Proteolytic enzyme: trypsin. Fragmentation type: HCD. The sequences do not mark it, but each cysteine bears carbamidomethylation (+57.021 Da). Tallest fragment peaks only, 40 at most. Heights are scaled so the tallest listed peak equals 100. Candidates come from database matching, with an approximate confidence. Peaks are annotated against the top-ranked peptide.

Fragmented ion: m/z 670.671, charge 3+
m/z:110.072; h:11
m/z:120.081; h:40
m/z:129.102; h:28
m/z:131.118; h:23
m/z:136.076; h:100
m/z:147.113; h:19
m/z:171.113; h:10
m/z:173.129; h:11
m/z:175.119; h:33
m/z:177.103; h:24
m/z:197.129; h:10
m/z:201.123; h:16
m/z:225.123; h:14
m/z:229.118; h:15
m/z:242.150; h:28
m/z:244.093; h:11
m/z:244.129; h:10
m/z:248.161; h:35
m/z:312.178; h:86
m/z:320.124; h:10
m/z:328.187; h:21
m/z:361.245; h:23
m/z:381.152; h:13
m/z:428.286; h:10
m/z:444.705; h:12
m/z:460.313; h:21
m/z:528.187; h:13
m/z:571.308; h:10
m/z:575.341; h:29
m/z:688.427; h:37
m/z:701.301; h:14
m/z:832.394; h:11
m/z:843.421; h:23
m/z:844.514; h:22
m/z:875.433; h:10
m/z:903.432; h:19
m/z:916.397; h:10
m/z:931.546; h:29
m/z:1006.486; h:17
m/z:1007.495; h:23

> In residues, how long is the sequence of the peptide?
It has 17 residues.

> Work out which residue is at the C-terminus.
Lysine (K)

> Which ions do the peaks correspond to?
110.072 = H immonium, 120.081 = F immonium, 129.102 = y1-18, 136.076 = Y immonium, 147.113 = y1, 201.123 = int(ID-28), 225.123 = b2-17, 229.118 = int(ID), 242.150 = b2, 244.093 = int(QD), 244.129 = int(SGV), 248.161 = y2, 328.187 = int(VID), 361.245 = y3, 381.152 = int(DQH), 460.313 = y4, 528.187 = int(DQHM[Oxidation]), 575.341 = y5, 688.427 = y6, 844.514 = y8, 916.397 = b7, 931.546 = y9

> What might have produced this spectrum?
LQDQHM[Oxidation]FYSGVIDVITK [high]